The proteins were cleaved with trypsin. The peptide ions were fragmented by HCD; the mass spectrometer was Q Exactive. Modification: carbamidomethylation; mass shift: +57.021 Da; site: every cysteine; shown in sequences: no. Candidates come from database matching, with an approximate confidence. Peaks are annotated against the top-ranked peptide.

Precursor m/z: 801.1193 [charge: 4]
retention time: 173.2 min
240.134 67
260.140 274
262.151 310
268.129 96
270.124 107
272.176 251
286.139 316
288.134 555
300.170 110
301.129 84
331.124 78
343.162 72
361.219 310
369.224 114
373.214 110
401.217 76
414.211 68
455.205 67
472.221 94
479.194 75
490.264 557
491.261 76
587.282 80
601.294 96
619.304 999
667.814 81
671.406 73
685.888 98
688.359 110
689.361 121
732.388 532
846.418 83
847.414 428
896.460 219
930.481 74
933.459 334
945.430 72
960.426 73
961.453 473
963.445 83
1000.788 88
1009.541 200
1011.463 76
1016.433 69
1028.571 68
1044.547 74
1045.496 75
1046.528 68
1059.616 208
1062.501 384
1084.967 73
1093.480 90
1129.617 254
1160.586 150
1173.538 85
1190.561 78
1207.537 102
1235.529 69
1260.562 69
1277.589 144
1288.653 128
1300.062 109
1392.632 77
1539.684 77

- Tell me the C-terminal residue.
  Arginine (R).

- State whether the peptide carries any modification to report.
  No, there is none to report.

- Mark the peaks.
  262.151: y2, 361.219: y3, 490.264: y4, 619.304: y5, 732.388: y6, 847.414: y7, 961.453: y8, 1062.501: y9, 1190.561: y10, 1277.589: y11, 1392.632: y12, 1539.684: y13, 1093.480: y19 2+, 1300.062: y22 2+, 1235.529: b21 2+, 601.294: y5-H2O, 1045.496: y9-NH3, 1173.538: y10-NH3, 587.282: y10-NH3 2+, 1260.562: y11-NH3, 1016.433: y18-NH3 2+, 1084.967: y19-NH3 2+, 286.139: b3-H2O, 472.221: b4-H2O, 260.140: internal-TW-CO, 270.124: internal-TW-H2O, 272.176: internal-WI-CO, 288.134: internal-TW, 300.170: internal-WI, 301.129: internal-WN, 331.124: internal-DSQ, 343.162: internal-NDL, 401.217: internal-TWI, 414.211: internal-IWN

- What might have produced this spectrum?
  TTTWIWNLHADAHDFDSQTNDLEEVSR
Probability correct: 99%